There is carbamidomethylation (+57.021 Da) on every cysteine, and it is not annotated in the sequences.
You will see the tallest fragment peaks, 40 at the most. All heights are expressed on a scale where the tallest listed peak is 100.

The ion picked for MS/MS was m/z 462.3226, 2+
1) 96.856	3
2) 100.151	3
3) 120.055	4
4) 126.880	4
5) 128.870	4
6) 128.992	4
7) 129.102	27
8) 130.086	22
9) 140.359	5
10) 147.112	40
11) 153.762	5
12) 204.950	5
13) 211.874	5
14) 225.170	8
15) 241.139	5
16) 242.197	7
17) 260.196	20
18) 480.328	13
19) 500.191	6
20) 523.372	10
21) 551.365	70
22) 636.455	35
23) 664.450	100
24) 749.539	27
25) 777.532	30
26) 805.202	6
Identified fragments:
129.102  y1-18
130.086  y1-17
147.112  y1
242.197  a2
260.196  y2
480.328  b4
523.372  a5
551.365  b5
636.455  a6
664.450  b6
749.539  a7
777.532  b7
Rank 1: RIPLALLK
Match confidence: 0.99
Also possible: nothing close
Modifications: none
Calculated monoisotopic mass: 922.6328 Da
Precursor error: -2.3 ppm
Cleavages seen: 4 of 7
Observed mass: 922.631 Da
Stretches of unproven order: R1-L4

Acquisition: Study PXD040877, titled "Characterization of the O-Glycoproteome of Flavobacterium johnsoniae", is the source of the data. The sample under study is from Flavobacterium johnsoniae UW101. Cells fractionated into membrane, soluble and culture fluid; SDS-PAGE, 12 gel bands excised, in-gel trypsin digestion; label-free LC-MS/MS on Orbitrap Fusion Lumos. Recorded for this sample: strain: UW101; extract: SDS-PAGE gel bands, trypsin digest. The protease used was trypsin. Data acquired on Orbitrap Fusion Lumos.